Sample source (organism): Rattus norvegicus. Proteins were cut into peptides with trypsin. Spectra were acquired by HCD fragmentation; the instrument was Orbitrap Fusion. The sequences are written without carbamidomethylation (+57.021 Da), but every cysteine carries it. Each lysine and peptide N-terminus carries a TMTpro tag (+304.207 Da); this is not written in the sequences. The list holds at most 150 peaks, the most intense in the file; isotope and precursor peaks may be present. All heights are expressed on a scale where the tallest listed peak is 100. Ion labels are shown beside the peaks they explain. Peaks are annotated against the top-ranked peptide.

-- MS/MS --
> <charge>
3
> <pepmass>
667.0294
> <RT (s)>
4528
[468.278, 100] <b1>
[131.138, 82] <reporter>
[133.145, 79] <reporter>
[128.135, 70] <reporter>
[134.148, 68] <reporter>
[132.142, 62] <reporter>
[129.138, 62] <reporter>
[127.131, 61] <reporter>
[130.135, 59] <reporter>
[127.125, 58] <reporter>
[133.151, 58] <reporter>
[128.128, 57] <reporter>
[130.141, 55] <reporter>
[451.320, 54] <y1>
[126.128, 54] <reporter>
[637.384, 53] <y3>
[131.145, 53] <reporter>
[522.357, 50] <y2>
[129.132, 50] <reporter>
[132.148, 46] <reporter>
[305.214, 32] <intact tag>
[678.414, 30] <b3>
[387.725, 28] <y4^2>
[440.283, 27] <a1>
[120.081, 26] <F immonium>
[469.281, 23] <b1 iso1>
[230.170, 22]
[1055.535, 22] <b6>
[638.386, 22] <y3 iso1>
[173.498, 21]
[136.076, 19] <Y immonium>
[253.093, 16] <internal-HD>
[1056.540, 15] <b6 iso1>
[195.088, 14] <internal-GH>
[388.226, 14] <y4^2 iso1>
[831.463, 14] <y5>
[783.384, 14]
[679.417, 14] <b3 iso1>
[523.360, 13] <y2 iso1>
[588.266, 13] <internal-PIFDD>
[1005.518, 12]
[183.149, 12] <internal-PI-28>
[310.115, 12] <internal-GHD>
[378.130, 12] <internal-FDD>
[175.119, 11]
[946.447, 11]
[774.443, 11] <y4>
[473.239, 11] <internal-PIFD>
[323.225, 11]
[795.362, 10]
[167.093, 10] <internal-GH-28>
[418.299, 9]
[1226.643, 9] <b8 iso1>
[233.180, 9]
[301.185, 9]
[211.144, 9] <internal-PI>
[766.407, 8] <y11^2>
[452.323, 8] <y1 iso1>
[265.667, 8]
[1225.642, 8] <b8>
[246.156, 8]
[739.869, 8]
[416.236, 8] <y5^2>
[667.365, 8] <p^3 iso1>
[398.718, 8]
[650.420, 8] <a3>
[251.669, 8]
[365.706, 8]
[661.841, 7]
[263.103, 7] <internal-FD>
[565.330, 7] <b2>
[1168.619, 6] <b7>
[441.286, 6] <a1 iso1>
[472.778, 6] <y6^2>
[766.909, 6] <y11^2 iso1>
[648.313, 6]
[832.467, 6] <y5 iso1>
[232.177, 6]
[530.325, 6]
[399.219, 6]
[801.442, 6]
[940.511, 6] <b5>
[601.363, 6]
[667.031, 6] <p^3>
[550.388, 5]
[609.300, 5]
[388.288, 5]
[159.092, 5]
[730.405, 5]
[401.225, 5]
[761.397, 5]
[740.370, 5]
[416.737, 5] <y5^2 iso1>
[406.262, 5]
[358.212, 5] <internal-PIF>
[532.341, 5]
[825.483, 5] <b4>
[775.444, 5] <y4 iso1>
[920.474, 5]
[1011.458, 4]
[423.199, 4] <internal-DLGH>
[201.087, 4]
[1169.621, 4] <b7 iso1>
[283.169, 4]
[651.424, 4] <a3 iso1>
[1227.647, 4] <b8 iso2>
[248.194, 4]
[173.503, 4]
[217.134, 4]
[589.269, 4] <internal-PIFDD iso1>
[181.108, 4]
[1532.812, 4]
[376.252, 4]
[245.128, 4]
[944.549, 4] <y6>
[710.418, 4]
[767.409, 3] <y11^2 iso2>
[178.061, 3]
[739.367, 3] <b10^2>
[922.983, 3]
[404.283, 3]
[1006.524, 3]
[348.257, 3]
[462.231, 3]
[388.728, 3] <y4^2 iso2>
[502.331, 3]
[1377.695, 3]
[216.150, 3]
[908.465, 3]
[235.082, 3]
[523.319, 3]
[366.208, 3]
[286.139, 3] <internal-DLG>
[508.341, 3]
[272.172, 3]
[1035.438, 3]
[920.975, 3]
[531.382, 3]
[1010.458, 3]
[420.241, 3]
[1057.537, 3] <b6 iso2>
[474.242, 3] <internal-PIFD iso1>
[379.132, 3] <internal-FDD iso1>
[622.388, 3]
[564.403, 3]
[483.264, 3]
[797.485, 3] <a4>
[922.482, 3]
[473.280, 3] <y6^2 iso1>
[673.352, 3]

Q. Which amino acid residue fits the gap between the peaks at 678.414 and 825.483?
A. It works out to 147.069, which fits phenylalanine (F) (residue mass 147.068).

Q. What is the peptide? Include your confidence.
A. YPIFDDLGHDAK
Conf.: confident

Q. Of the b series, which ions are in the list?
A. b1, b2, b3, b4, b5, b6, b7, b8 and b10.

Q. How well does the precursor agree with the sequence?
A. The calculated m/z is 667.0309, so the error is -2.2 ppm.

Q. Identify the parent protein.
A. Neuronal tyrosine-phosphorylated phosphoinositide-3-kinase adaptor 2 (Nyap2, A0A8I5ZK71), residues 305 to 316.

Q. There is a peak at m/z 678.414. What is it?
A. At m/z 678.414 the ion is b3, which denotes the first 3 residues (YPI), charge 1+.